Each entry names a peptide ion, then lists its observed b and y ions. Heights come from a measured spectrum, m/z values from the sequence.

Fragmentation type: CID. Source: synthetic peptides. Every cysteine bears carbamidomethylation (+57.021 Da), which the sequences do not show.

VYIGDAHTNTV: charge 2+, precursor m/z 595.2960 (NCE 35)
219.134=72 <y2>
263.139=639 <b2>
333.177=21 <y3>
376.223=186 <b3>
407.688=21 <y8(2+)>
429.211=21 <b8(2+)>
433.245=72 <b4>
434.225=21 <y4>
464.230=412 <y9(2+)>
486.233=82 <b9(2+)>
536.757=784 <b10(2+)>
545.762=113 <y10(2+)>
548.271=113 <b5>
571.283=41 <y5>
619.309=31 <b6>
642.321=134 <y6>
756.367=72 <b7>
757.348=155 <y7>
814.369=845 <y8>
857.415=62 <b8>
927.453=1000 <y9>
971.458=72 <b9>
1072.506=52 <b10>
1090.516=31 <y10>

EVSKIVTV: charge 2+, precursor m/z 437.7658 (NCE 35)
219.134=1000 <y2>
229.118=34 <b2>
318.202=102 <y3>
323.710=23 <y6(2+)>
379.226=23 <b7(2+)>
431.286=23 <y4>
559.381=45 <y5>
646.413=182 <y6>
656.398=45 <b6>
757.445=45 <b7>

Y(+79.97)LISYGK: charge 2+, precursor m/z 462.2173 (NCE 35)
147.113=50 <y1>
204.134=60 <y2>
227.618=10 <y4(2+)>
284.160=10 <y5(2+)>
340.703=20 <y6(2+)>
357.121=410 <b2>
367.198=120 <y3>
454.230=1000 <y4>
470.205=50 <b3>
557.237=70 <b4>
567.314=480 <y5>
680.398=30 <y6>
720.300=60 <b5>
777.322=50 <b6>

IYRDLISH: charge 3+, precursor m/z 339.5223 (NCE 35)
156.077=40 <y1>
178.600=10 <y3(2+)>
243.109=50 <y2>
274.645=50 <b4(2+)>
277.155=20 <b2>
331.187=50 <b5(2+)>
356.193=90 <y3>
370.706=230 <y6(2+)>
433.256=20 <b3>
452.238=1000 <y7(2+)>
469.277=30 <y4>
548.283=30 <b4>
661.367=30 <b5>

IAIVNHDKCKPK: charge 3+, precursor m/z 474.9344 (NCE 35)
185.128=60 <b2>
298.213=10 <b3>
388.210=20 <y6(2+)>
446.256=10 <b8(2+)>
513.761=40 <y8(2+)>
563.295=200 <y9(2+)>
590.319=10 <b10(2+)>
619.837=1000 <y10(2+)>
648.383=30 <b6>
655.356=590 <y11(2+)>

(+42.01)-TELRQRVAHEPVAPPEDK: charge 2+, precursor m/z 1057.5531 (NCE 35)
488.235=10 <y4>
542.293=20 <b4>
567.312=80 <b9(2+)>
585.288=100 <y5>
631.834=40 <b10(2+)>
656.325=30 <y6>
670.352=10 <b5>
729.894=20 <b12(2+)>
765.413=120 <b13(2+)>
813.939=10 <b14(2+)>
826.453=10 <b6>
852.446=120 <y8>
862.466=10 <b15(2+)>
921.503=70 <y16(2+)>
926.987=230 <b16(2+)>
981.489=10 <y9>
984.500=1000 <b17(2+)>
996.559=10 <b8>
1118.548=10 <y10>
1133.617=60 <b9>
1262.660=110 <b10>
1529.818=30 <b13>

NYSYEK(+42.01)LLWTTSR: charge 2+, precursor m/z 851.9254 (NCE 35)
262.151=40 <y2>
278.114=40 <b2>
363.199=100 <y3>
365.146=20 <b3>
464.246=570 <y4>
588.325=10 <y9(2+)>
650.326=1000 <y5>
657.251=40 <b5>
669.856=10 <y10(2+)>
713.372=30 <y11(2+)>
763.410=390 <y6>
764.870=70 <b12(2+)>
794.904=40 <y12(2+)>
827.357=80 <b6>
876.494=210 <y7>
940.441=190 <b7>
1046.599=140 <y8>
1053.525=510 <b8>
1175.642=150 <y9>
1239.604=390 <b9>
1338.705=120 <y10>
1340.652=90 <b10>
1425.737=210 <y11>
1441.700=20 <b11>
1528.732=10 <b12>